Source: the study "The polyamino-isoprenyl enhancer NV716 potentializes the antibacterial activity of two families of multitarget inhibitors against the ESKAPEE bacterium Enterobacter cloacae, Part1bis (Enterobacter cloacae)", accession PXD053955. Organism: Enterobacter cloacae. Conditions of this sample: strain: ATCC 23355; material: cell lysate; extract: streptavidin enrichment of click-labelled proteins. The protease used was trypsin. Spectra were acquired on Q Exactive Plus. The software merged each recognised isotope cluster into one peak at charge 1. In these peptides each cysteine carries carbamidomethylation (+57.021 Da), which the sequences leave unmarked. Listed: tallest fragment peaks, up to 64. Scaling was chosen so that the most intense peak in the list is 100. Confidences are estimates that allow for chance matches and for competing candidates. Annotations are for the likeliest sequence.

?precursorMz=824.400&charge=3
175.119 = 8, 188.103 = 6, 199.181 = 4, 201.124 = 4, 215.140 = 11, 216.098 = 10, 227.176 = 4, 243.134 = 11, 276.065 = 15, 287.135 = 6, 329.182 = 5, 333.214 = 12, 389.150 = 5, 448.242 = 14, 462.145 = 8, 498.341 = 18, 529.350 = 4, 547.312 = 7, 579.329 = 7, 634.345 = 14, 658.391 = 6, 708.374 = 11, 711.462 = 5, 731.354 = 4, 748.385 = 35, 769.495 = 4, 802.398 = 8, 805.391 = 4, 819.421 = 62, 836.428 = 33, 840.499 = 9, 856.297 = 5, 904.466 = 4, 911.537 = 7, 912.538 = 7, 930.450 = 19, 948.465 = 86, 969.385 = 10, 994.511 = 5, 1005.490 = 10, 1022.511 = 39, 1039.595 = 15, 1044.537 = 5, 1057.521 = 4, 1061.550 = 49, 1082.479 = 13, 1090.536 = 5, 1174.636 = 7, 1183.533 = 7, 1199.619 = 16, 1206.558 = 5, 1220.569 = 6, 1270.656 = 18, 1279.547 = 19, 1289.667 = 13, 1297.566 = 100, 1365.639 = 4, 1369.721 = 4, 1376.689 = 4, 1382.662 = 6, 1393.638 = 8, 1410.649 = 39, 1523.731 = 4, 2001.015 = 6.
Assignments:
188.10,a2
199.18,int(LL-CO)
215.14,int(TL)
216.10,b2
227.18,int(LL)
243.13,int(LE)
276.07,int(CD)
329.18,b3
333.21,y3
389.15,int(CDL)
448.24,y4
462.15,int(WCD)
547.31,y5
579.33,b5
634.35,y6
708.37,b6
731.35,y7-NH3
748.39,y7
802.40,y8-NH3
819.42,y8
836.43,b7
930.45,y9-H2O
948.47,y9
994.51,a8
1005.49,b8-NH3
1022.51,b8
1061.55,y10
1174.64,y11
1279.55,b10-H2O
1289.67,y12
1297.57,b10
1382.66,a11
1410.65,b11
1523.73,b12
Sequences that fit: {"NTLLHEQWCDLLEANSVDSVK": "99%"}
Modifications: only the fixed ones; Intensity explained: 75%; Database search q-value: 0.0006; Species: Enterobacter cloacae; Order taken from the database: N1-T2, L4-H5, S19-K21